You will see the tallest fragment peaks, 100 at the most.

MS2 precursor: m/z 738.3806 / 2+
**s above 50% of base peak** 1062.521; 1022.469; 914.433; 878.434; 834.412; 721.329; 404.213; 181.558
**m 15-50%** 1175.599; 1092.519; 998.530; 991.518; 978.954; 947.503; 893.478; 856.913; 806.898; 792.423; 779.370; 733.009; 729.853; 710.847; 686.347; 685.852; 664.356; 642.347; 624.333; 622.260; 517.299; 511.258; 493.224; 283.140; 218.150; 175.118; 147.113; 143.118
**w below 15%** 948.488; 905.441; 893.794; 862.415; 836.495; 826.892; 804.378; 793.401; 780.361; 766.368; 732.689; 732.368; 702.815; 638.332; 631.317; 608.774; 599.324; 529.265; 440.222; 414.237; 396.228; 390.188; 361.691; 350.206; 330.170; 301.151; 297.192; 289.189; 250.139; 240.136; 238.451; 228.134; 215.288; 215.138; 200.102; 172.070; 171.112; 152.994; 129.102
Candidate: AGATLDILVENM[Oxidation]GR
Probability: 0.99
Modifications: oxidation on M12
Elemental formula: C61H106N18O22S
Calculated monoisotopic mass: 1474.7450 Da
Precursor mass error: +1.1 ppm
Share of listed intensity explained: 31%
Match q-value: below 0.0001
Measured neutral mass: 1474.747 Da
Residues the ladder does not order: A1-A3, N11-G13
Peak labels:
834.412	y7
721.329	y6
1062.521	y9
622.260	y5
947.503	y8
642.347	b7
283.140	b4-H2O
511.258	b6-H2O
1175.599	y10
624.333	b7-H2O
493.224	y4
729.853	precursor-NH3++
175.118	y1
998.530	y9-CH4SO
529.265	b6
301.151	b4
414.237	b5
836.495	b9-H2O
396.228	b5-H2O
200.102	b3

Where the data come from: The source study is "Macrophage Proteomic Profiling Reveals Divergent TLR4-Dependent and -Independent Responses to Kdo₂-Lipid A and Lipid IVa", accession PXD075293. Origin (species): Mus musculus. The digest was prepared with trypsin. Acquired on LTQ Orbitrap Elite with HCD.